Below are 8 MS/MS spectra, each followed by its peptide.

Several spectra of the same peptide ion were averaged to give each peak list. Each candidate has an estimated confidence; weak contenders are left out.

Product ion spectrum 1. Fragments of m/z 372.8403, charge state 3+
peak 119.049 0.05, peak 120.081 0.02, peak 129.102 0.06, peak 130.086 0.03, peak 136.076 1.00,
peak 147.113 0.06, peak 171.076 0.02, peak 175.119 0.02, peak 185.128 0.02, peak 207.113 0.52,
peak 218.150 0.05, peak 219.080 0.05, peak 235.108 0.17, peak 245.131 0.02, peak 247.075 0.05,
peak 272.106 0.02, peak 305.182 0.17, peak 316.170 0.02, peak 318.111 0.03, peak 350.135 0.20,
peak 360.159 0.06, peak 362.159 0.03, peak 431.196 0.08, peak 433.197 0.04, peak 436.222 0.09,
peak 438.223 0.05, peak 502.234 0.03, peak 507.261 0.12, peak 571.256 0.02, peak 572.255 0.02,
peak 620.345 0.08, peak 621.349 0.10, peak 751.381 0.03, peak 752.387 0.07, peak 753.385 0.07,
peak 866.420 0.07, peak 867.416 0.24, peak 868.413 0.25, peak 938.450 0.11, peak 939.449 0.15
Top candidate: YADM[Oxidation]LAMSAK
Estimated confidence: 99%
Close rivals: none
Modifications: oxidation on M4
Share of listed intensity explained: 63%
Backbone bonds with an ion: 8 of 9
Identified fragments:
peak 119.049 0.05 = n/a, peak 120.081 0.02 = n/a, peak 129.102 0.06 = y1-H2O, peak 130.086 0.03 = y1-NH3, peak 136.076 1.00 = imm Y,
peak 147.113 0.06 = y1, peak 171.076 0.02 = n/a, peak 175.119 0.02 = n/a, peak 185.128 0.02 = internal LA, peak 207.113 0.52 = a2,
peak 218.150 0.05 = y2, peak 219.080 0.05 = internal MS, peak 235.108 0.17 = b2, peak 245.131 0.02 = y5-H2O++, peak 247.075 0.05 = n/a,
peak 272.106 0.02 = n/a, peak 305.182 0.17 = y3, peak 316.170 0.02 = internal LAM, peak 318.111 0.03 = n/a, peak 350.135 0.20 = b3,
peak 360.159 0.06 = n/a, peak 362.159 0.03 = n/a, peak 431.196 0.08 = n/a, peak 433.197 0.04 = y8-NH3++, peak 436.222 0.09 = y4,
peak 438.223 0.05 = n/a, peak 502.234 0.03 = n/a, peak 507.261 0.12 = y5, peak 571.256 0.02 = n/a, peak 572.255 0.02 = n/a,
peak 620.345 0.08 = y6, peak 621.349 0.10 = n/a, peak 751.381 0.03 = n/a, peak 752.387 0.07 = n/a, peak 753.385 0.07 = n/a,
peak 866.420 0.07 = n/a, peak 867.416 0.24 = n/a, peak 868.413 0.25 = n/a, peak 938.450 0.11 = n/a, peak 939.449 0.15 = n/a

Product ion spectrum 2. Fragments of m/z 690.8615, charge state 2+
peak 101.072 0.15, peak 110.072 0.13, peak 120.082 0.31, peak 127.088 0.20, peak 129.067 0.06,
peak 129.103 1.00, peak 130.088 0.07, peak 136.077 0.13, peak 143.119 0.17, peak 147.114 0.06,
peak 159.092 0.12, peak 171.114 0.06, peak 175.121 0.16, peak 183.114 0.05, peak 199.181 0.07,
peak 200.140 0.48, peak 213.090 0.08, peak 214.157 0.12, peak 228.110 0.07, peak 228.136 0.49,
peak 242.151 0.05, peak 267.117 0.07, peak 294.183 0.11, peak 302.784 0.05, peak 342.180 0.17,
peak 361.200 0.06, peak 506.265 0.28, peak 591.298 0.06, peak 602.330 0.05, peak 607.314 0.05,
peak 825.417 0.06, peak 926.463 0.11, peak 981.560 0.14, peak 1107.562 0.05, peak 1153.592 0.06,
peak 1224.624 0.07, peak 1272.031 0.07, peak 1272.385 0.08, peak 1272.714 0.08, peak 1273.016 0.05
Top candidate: [Carbamidomethyl]-VANLTAFTPDFK
Estimated confidence: 99%
Close rivals: none
Modifications: carbamidomethylation on the N-terminus
Share of listed intensity explained: 60%
Backbone bonds with an ion: 9 of 11
Identified fragments:
peak 101.072 0.15 = n/a, peak 110.072 0.13 = n/a, peak 120.082 0.31 = imm F, peak 127.088 0.20 = n/a, peak 129.067 0.06 = n/a,
peak 129.103 1.00 = a1, peak 130.088 0.07 = y1-NH3, peak 136.077 0.13 = n/a, peak 143.119 0.17 = n/a, peak 147.114 0.06 = y1,
peak 159.092 0.12 = n/a, peak 171.114 0.06 = n/a, peak 175.121 0.16 = n/a, peak 183.114 0.05 = n/a, peak 199.181 0.07 = n/a,
peak 200.140 0.48 = a2, peak 213.090 0.08 = internal PD, peak 214.157 0.12 = n/a, peak 228.110 0.07 = n/a, peak 228.136 0.49 = b2,
peak 242.151 0.05 = n/a, peak 267.117 0.07 = n/a, peak 294.183 0.11 = y2, peak 302.784 0.05 = n/a, peak 342.180 0.17 = b3,
peak 361.200 0.06 = n/a, peak 506.265 0.28 = y4, peak 591.298 0.06 = n/a, peak 602.330 0.05 = n/a, peak 607.314 0.05 = y5,
peak 825.417 0.06 = y7, peak 926.463 0.11 = y8, peak 981.560 0.14 = n/a, peak 1107.562 0.05 = n/a, peak 1153.592 0.06 = y10,
peak 1224.624 0.07 = y11, peak 1272.031 0.07 = n/a, peak 1272.385 0.08 = n/a, peak 1272.714 0.08 = n/a, peak 1273.016 0.05 = n/a

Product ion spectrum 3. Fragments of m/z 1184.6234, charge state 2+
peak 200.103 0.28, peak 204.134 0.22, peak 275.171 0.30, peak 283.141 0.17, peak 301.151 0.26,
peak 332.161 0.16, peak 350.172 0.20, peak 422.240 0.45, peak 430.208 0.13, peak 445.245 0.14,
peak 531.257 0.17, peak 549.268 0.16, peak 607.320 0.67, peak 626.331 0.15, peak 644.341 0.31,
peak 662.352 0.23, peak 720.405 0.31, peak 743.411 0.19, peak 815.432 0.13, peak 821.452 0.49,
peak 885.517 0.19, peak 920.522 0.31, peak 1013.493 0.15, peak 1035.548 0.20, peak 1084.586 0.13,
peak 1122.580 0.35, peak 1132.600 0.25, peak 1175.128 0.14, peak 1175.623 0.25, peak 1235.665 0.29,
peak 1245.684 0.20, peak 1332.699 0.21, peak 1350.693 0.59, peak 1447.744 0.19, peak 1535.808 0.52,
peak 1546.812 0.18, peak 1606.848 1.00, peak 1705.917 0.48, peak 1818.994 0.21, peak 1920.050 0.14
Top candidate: AQTFTLVAK[Carboxymethyl]DLSDVTLGQFAGK
Estimated confidence: 99%
Close rivals: none
Modifications: carboxymethylation on K9
Share of listed intensity explained: 61%
Backbone bonds with an ion: 15 of 21
Identified fragments:
peak 200.103 0.28 = b2, peak 204.134 0.22 = y2, peak 275.171 0.30 = y3, peak 283.141 0.17 = b3-H2O, peak 301.151 0.26 = b3,
peak 332.161 0.16 = internal TFT-H2O, peak 350.172 0.20 = internal TFT, peak 422.240 0.45 = y4, peak 430.208 0.13 = b4-H2O, peak 445.245 0.14 = n/a,
peak 531.257 0.17 = b5-H2O, peak 549.268 0.16 = b5, peak 607.320 0.67 = y6, peak 626.331 0.15 = n/a, peak 644.341 0.31 = b6-H2O,
peak 662.352 0.23 = b6, peak 720.405 0.31 = y7, peak 743.411 0.19 = b7-H2O, peak 815.432 0.13 = b8-NH3, peak 821.452 0.49 = y8,
peak 885.517 0.19 = n/a, peak 920.522 0.31 = y9, peak 1013.493 0.15 = n/a, peak 1035.548 0.20 = y10, peak 1084.586 0.13 = n/a,
peak 1122.580 0.35 = y11, peak 1132.600 0.25 = n/a, peak 1175.128 0.14 = n/a, peak 1175.623 0.25 = precursor-H2O++, peak 1235.665 0.29 = y12,
peak 1245.684 0.20 = n/a, peak 1332.699 0.21 = n/a, peak 1350.693 0.59 = y13, peak 1447.744 0.19 = n/a, peak 1535.808 0.52 = n/a,
peak 1546.812 0.18 = n/a, peak 1606.848 1.00 = n/a, peak 1705.917 0.48 = n/a, peak 1818.994 0.21 = n/a, peak 1920.050 0.14 = n/a

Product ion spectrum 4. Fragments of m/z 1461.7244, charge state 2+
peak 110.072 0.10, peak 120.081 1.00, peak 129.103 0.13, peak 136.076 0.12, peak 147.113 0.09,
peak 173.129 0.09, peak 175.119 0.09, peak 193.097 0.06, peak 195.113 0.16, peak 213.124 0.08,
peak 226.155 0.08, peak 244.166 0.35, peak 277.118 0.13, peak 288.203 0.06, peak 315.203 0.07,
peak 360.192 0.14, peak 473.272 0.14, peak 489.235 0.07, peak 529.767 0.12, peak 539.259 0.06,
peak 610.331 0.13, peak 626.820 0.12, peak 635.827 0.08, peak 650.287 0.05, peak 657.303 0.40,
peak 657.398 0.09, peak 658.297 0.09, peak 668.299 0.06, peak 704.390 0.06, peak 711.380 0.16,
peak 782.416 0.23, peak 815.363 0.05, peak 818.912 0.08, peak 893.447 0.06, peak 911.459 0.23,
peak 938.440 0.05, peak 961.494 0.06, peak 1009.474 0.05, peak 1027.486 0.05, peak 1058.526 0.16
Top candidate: AQVGGIGIAPGANIGDEC[Carbamidomethyl]ALFEATHGTAPK
Estimated confidence: 90%
Close rivals: none
Modifications: carbamidomethylation on C18
Share of listed intensity explained: 58%
Backbone bonds with an ion: 9 of 29
Identified fragments:
peak 110.072 0.10 = imm H, peak 120.081 1.00 = imm F, peak 129.103 0.13 = y1-H2O, peak 136.076 0.12 = n/a, peak 147.113 0.09 = y1,
peak 173.129 0.09 = n/a, peak 175.119 0.09 = n/a, peak 193.097 0.06 = n/a, peak 195.113 0.16 = n/a, peak 213.124 0.08 = n/a,
peak 226.155 0.08 = y2-H2O, peak 244.166 0.35 = y2, peak 277.118 0.13 = internal FE, peak 288.203 0.06 = n/a, peak 315.203 0.07 = y3,
peak 360.192 0.14 = n/a, peak 473.272 0.14 = y5, peak 489.235 0.07 = n/a, peak 529.767 0.12 = n/a, peak 539.259 0.06 = n/a,
peak 610.331 0.13 = y6, peak 626.820 0.12 = n/a, peak 635.827 0.08 = n/a, peak 650.287 0.05 = n/a, peak 657.303 0.40 = n/a,
peak 657.398 0.09 = n/a, peak 658.297 0.09 = n/a, peak 668.299 0.06 = n/a, peak 704.390 0.06 = n/a, peak 711.380 0.16 = y7,
peak 782.416 0.23 = y8, peak 815.363 0.05 = y15-NH3++, peak 818.912 0.08 = n/a, peak 893.447 0.06 = y9-H2O, peak 911.459 0.23 = y9,
peak 938.440 0.05 = n/a, peak 961.494 0.06 = n/a, peak 1009.474 0.05 = n/a, peak 1027.486 0.05 = n/a, peak 1058.526 0.16 = y10

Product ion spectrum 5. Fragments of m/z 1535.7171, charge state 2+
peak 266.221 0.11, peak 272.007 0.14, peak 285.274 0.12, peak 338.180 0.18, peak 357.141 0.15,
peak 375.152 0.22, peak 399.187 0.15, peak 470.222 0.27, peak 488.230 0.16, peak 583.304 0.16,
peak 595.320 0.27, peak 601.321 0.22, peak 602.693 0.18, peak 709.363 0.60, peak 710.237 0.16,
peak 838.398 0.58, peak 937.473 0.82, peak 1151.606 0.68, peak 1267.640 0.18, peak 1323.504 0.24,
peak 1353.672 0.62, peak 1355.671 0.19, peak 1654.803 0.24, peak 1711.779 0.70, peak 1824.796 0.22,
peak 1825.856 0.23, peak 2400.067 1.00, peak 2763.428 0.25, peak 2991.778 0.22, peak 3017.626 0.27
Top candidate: ASDTLLAGGTMNNLGGEDSDTIVENGSIYR
Estimated confidence: 90%
Close rivals: none
Modifications: none
Share of listed intensity explained: 59%
Backbone bonds with an ion: 11 of 29
Identified fragments:
peak 266.221 0.11 = n/a, peak 272.007 0.14 = n/a, peak 285.274 0.12 = n/a, peak 338.180 0.18 = y2, peak 357.141 0.15 = b4-H2O,
peak 375.152 0.22 = b4, peak 399.187 0.15 = n/a, peak 470.222 0.27 = b5-H2O, peak 488.230 0.16 = b5, peak 583.304 0.16 = b6-H2O,
peak 595.320 0.27 = y5, peak 601.321 0.22 = b6, peak 602.693 0.18 = n/a, peak 709.363 0.60 = y6, peak 710.237 0.16 = n/a,
peak 838.398 0.58 = y7, peak 937.473 0.82 = y8, peak 1151.606 0.68 = y10, peak 1267.640 0.18 = n/a, peak 1323.504 0.24 = n/a,
peak 1353.672 0.62 = y12, peak 1355.671 0.19 = n/a, peak 1654.803 0.24 = n/a, peak 1711.779 0.70 = y16, peak 1824.796 0.22 = n/a,
peak 1825.856 0.23 = n/a, peak 2400.067 1.00 = n/a, peak 2763.428 0.25 = n/a, peak 2991.778 0.22 = n/a, peak 3017.626 0.27 = n/a

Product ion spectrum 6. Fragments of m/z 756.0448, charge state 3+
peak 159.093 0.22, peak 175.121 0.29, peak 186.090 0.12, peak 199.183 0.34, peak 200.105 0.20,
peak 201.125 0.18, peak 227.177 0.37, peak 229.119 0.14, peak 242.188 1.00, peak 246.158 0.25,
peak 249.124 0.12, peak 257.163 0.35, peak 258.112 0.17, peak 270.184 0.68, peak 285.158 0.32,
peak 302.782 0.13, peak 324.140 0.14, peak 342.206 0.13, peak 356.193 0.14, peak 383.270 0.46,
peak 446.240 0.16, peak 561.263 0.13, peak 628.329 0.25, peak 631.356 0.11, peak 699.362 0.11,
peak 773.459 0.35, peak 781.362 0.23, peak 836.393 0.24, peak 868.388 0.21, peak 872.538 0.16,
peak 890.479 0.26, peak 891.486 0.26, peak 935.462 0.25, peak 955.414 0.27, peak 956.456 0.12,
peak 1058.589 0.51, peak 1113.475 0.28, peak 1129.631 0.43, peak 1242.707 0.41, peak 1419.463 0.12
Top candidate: ILDVIETGLAQGTSSGYDAEAR
Estimated confidence: 90%
Close rivals: none
Modifications: none
Share of listed intensity explained: 22%
Backbone bonds with an ion: 9 of 21
Identified fragments:
peak 159.093 0.22 = n/a, peak 175.121 0.29 = y1, peak 186.090 0.12 = n/a, peak 199.183 0.34 = a2, peak 200.105 0.20 = n/a,
peak 201.125 0.18 = n/a, peak 227.177 0.37 = b2, peak 229.119 0.14 = n/a, peak 242.188 1.00 = n/a, peak 246.158 0.25 = y2,
peak 249.124 0.12 = n/a, peak 257.163 0.35 = n/a, peak 258.112 0.17 = n/a, peak 270.184 0.68 = n/a, peak 285.158 0.32 = n/a,
peak 302.782 0.13 = n/a, peak 324.140 0.14 = n/a, peak 342.206 0.13 = b3, peak 356.193 0.14 = n/a, peak 383.270 0.46 = n/a,
peak 446.240 0.16 = y4, peak 561.263 0.13 = y5, peak 628.329 0.25 = n/a, peak 631.356 0.11 = n/a, peak 699.362 0.11 = n/a,
peak 773.459 0.35 = n/a, peak 781.362 0.23 = y7, peak 836.393 0.24 = n/a, peak 868.388 0.21 = y8, peak 872.538 0.16 = n/a,
peak 890.479 0.26 = n/a, peak 891.486 0.26 = n/a, peak 935.462 0.25 = n/a, peak 955.414 0.27 = y9, peak 956.456 0.12 = n/a,
peak 1058.589 0.51 = n/a, peak 1113.475 0.28 = n/a, peak 1129.631 0.43 = n/a, peak 1242.707 0.41 = n/a, peak 1419.463 0.12 = n/a

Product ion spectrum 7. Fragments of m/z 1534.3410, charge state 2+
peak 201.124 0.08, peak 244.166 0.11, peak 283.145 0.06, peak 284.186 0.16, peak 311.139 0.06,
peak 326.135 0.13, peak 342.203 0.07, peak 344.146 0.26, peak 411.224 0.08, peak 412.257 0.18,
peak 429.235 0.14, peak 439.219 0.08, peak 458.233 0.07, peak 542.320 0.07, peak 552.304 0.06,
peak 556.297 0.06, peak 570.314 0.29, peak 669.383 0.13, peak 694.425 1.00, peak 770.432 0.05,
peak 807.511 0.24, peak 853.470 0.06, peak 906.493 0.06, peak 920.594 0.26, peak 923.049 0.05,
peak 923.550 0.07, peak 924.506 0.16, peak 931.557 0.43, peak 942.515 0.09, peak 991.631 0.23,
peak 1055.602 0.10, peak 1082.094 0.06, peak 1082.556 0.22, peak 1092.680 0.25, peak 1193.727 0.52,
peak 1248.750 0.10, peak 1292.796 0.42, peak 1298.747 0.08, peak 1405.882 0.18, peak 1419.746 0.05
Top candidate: AEM[Oxidation]ELFAAQAKEVDIIVTTALIPGKPAPK
Estimated confidence: 90%
Close rivals: none
Modifications: oxidation on M3
Share of listed intensity explained: 66%
Backbone bonds with an ion: 11 of 28
Identified fragments:
peak 201.124 0.08 = internal VT, peak 244.166 0.11 = y2, peak 283.145 0.06 = n/a, peak 284.186 0.16 = n/a, peak 311.139 0.06 = n/a,
peak 326.135 0.13 = internal EVD-H2O, peak 342.203 0.07 = internal DII, peak 344.146 0.26 = internal EVD, peak 411.224 0.08 = n/a, peak 412.257 0.18 = y4,
peak 429.235 0.14 = n/a, peak 439.219 0.08 = n/a, peak 458.233 0.07 = n/a, peak 542.320 0.07 = n/a, peak 552.304 0.06 = n/a,
peak 556.297 0.06 = n/a, peak 570.314 0.29 = n/a, peak 669.383 0.13 = n/a, peak 694.425 1.00 = y7, peak 770.432 0.05 = n/a,
peak 807.511 0.24 = y8, peak 853.470 0.06 = n/a, peak 906.493 0.06 = n/a, peak 920.594 0.26 = y9, peak 923.049 0.05 = y18-NH3++,
peak 923.550 0.07 = y18-NH3++ isotope, peak 924.506 0.16 = n/a, peak 931.557 0.43 = y18++, peak 942.515 0.09 = n/a, peak 991.631 0.23 = y10,
peak 1055.602 0.10 = n/a, peak 1082.094 0.06 = n/a, peak 1082.556 0.22 = n/a, peak 1092.680 0.25 = y11, peak 1193.727 0.52 = y12,
peak 1248.750 0.10 = n/a, peak 1292.796 0.42 = y13, peak 1298.747 0.08 = n/a, peak 1405.882 0.18 = y14, peak 1419.746 0.05 = n/a

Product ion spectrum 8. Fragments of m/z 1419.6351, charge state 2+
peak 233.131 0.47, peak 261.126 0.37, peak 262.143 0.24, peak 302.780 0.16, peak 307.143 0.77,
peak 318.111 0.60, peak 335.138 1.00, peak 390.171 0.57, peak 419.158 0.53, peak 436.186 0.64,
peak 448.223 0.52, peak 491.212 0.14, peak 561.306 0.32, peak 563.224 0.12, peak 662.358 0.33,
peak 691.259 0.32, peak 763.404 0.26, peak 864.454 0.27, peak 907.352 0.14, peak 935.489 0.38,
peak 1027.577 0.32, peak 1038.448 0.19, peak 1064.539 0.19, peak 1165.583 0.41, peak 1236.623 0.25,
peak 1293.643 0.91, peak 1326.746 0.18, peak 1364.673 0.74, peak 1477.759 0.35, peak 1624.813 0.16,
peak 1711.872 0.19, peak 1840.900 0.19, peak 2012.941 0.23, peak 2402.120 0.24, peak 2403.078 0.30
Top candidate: [Carboxymethyl]-NYTPYEGDESFLAGATEATTTLWDK
Estimated confidence: 99%
Close rivals: none
Modifications: carboxymethylation on the N-terminus
Share of listed intensity explained: 71%
Backbone bonds with an ion: 18 of 24
Identified fragments:
peak 233.131 0.47 = internal PY-CO, peak 261.126 0.37 = internal PY, peak 262.143 0.24 = y2, peak 302.780 0.16 = n/a, peak 307.143 0.77 = n/a,
peak 318.111 0.60 = b2-H2O, peak 335.138 1.00 = n/a, peak 390.171 0.57 = internal PYE, peak 419.158 0.53 = b3-H2O, peak 436.186 0.64 = n/a,
peak 448.223 0.52 = y3, peak 491.212 0.14 = internal TPYE, peak 561.306 0.32 = y4, peak 563.224 0.12 = n/a, peak 662.358 0.33 = y5,
peak 691.259 0.32 = internal PYEGDE, peak 763.404 0.26 = y6, peak 864.454 0.27 = y7, peak 907.352 0.14 = n/a, peak 935.489 0.38 = y8,
peak 1027.577 0.32 = n/a, peak 1038.448 0.19 = n/a, peak 1064.539 0.19 = y9, peak 1165.583 0.41 = y10, peak 1236.623 0.25 = y11,
peak 1293.643 0.91 = y12, peak 1326.746 0.18 = n/a, peak 1364.673 0.74 = y13, peak 1477.759 0.35 = y14, peak 1624.813 0.16 = y15,
peak 1711.872 0.19 = y16, peak 1840.900 0.19 = y17, peak 2012.941 0.23 = y19, peak 2402.120 0.24 = y22, peak 2403.078 0.30 = n/a

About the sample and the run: Taxonomy: Escherichia coli. Fragmentation was done with HCD.